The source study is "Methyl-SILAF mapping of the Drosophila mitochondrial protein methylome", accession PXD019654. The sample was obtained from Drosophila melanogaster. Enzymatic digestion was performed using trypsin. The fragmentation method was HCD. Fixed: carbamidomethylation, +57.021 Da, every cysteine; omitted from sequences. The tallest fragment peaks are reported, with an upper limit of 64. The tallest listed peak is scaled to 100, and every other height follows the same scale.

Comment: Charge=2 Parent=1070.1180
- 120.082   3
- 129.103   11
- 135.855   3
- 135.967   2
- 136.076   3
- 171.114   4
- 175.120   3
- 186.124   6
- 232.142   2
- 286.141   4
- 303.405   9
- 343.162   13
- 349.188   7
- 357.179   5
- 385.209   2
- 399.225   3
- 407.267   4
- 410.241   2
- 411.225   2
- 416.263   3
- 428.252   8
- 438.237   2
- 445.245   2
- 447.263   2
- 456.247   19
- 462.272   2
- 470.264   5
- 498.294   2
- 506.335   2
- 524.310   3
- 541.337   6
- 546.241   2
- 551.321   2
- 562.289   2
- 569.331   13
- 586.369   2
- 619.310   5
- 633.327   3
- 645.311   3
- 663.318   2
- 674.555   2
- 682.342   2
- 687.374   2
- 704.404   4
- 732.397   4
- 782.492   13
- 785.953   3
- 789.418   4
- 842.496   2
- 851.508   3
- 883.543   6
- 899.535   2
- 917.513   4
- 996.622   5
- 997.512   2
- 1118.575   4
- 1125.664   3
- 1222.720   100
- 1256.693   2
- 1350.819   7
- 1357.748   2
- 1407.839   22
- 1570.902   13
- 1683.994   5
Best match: AVGDIIYGKPELTPVAVLAGR, near certain, 99%
Chemical formula: C98H163N25O28; Share of listed intensity explained: 77%; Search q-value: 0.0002; Organism: Drosophila melanogaster; Neutral mass: 2138.221 Da; Residues whose order the peaks leave open: A1-V2, G3-D4, P14-V15, A16-V17, L18-A19
Assigned peaks:
175.120  y1 +R
232.142  y2 +G
416.263  y4 +LA
586.369  y6 +AV
782.492  y8 +PV
883.543  y9 +T
996.622  y10 +L
1125.664  y11 +E
1222.720  y12 +P
1350.819  y13 +K
1407.839  y14 +G
1570.902  y15 +Y
785.953  y15²⁺
1683.994  y16 +I
842.496  y16²⁺
171.114  b2 +AV
343.162  b4 +GD
456.247  b5 +I
569.331  b6 +I
732.397  b7 +Y
789.418  b8 +G
917.513  b9 +K
1256.693  b12 +PEL
1357.748  b13 +T
438.237  b5-H2O
551.321  b6-H2O
428.252  a5
541.337  a6
704.404  a7
186.124  internal GK
286.141  internal GDI
349.188  internal YGK
385.209  internal VGDI
399.225  internal GDII
447.263  internal IIYG
462.272  internal IYGK
136.076  Y immonium